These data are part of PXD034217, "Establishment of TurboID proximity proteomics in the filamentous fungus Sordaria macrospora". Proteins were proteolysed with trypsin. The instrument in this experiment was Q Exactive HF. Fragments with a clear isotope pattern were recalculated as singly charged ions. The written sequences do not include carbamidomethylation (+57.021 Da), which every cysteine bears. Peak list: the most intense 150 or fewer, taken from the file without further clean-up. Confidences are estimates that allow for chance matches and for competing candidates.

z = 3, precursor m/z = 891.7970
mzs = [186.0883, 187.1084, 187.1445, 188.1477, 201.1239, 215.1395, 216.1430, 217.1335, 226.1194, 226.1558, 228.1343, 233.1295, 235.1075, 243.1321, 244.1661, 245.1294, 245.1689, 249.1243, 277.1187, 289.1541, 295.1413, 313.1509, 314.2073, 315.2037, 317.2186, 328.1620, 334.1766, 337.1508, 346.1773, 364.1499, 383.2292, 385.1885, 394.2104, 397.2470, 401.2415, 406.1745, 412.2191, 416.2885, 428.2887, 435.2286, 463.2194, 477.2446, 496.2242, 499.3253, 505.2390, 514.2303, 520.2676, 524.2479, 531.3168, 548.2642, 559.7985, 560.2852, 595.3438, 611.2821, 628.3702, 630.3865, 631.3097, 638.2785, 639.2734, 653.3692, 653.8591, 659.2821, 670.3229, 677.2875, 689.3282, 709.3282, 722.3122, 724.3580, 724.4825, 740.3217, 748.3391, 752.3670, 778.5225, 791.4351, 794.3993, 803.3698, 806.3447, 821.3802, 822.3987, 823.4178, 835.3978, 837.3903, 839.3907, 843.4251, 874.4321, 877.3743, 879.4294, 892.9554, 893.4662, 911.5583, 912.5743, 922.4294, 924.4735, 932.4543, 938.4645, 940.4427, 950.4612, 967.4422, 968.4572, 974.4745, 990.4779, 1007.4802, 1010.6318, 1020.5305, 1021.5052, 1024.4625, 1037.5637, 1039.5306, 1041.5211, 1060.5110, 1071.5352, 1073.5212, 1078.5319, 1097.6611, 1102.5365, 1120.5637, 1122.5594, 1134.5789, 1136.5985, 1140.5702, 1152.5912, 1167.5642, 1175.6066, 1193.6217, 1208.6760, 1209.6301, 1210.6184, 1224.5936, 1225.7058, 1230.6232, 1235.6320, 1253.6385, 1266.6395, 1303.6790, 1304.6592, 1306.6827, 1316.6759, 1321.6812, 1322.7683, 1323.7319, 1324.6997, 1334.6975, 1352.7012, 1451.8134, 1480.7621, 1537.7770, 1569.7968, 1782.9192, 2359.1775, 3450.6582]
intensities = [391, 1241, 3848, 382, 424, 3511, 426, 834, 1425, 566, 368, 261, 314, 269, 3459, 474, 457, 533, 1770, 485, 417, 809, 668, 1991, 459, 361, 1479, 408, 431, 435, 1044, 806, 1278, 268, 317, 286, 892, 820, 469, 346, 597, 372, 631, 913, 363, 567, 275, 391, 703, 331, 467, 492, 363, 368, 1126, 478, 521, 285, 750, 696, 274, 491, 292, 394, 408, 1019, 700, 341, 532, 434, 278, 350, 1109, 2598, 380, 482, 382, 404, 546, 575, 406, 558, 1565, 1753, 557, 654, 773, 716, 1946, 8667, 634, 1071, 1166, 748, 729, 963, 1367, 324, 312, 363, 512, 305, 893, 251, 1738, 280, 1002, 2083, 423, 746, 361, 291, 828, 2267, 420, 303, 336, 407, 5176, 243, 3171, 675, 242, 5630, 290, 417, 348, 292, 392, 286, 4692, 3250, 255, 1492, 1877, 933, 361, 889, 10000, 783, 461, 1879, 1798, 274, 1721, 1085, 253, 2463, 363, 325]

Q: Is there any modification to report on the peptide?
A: Negative.

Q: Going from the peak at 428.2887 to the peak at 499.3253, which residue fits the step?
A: Spacing 71.0366 -> alanine (A), residue mass 71.0371.

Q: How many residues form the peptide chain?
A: 25 residues.

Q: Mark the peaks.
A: 244.17 y2 +PK, 315.20 y3 +A, 428.29 y4 +L, 499.33 y5 +A, 628.37 y6 +E, 791.44 y7 +Y, 1136.60 y10 +PFT, 1193.62 y11 +G, 1321.68 y12 +Q, 215.14 b2 +TL, 314.21 b3 +V, 401.24 b4 +S, 924.47 b9, 1037.56 b10 +L, 1152.59 b11 +D, 1253.64 b12 +T, 1352.70 b13 +V, 1480.76 b14 +Q, 1537.78 b15 +G, 2359.18 b22, 226.16 y2-H2O, 559.80 y10-H2O 2+, 560.29 y10-NH3 2+, 1175.61 y11-H2O, 1303.68 y12-H2O, 1304.66 y12-NH3, 1071.54 y20-H2O 2+, 383.23 b4-H2O, 1134.58 b11-H2O, 1235.63 b12-H2O, 1334.70 b13-H2O, 187.14 a2, 186.09 internal QG, 187.11 internal VS, 201.12 internal SI, 217.13 internal PF-CO, 228.13 internal VQ, 245.13 internal PF, 249.12 internal FT, 346.18 internal PFT, 364.15 internal YEA, 638.28 internal PFTYE, 188.15 a2 isotope, 216.14 b2 isotope, 245.17 y2 isotope

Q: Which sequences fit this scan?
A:
  TLVSIGTHDLDTVQGPFTYEALAPK (very high)

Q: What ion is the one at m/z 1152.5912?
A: The peak at m/z 1152.5912 is assigned to b11, which represents the first 11 residues (TLVSIGTHDLD), charge 1+.